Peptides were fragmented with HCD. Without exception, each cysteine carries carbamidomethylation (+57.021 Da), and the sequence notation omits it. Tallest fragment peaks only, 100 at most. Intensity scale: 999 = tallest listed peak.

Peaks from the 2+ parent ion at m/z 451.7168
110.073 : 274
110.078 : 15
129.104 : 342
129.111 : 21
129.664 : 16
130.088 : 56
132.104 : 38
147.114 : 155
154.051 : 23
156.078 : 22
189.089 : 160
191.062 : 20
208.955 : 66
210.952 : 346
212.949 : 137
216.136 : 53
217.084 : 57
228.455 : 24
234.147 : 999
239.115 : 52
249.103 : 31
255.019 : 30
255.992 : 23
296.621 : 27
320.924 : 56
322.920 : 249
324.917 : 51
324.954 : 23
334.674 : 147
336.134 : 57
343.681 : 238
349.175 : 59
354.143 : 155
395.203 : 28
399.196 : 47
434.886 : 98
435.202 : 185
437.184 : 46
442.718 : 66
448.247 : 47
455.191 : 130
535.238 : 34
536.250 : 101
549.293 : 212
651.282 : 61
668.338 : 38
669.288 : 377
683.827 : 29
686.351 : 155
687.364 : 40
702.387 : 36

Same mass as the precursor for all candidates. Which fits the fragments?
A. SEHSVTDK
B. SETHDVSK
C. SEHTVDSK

The answer is C. Per candidate, the matched b and y ions number 6 for A, 8 for B and 11 for C.

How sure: very strong, 99%
Peak annotations: [(147.114, "y1"), (234.147, "y2"), (349.175, "y3"), (448.247, "y4"), (549.293, "y5"), (686.351, "y6"), (343.681, "y6^2"), (217.084, "b2"), (354.143, "b3"), (455.191, "b4"), (669.288, "b6"), (129.104, "y1-18"), (130.088, "y1-17"), (216.136, "y2-18"), (668.338, "y6-18"), (334.674, "y6-18^2"), (399.196, "y7-18^2"), (336.134, "b3-18"), (437.184, "b4-18"), (536.250, "b5-18"), (651.282, "b6-18"), (189.089, "a2"), (442.718, "precursor-18^2"), (239.115, "int HT"), (110.073, "immonium H")]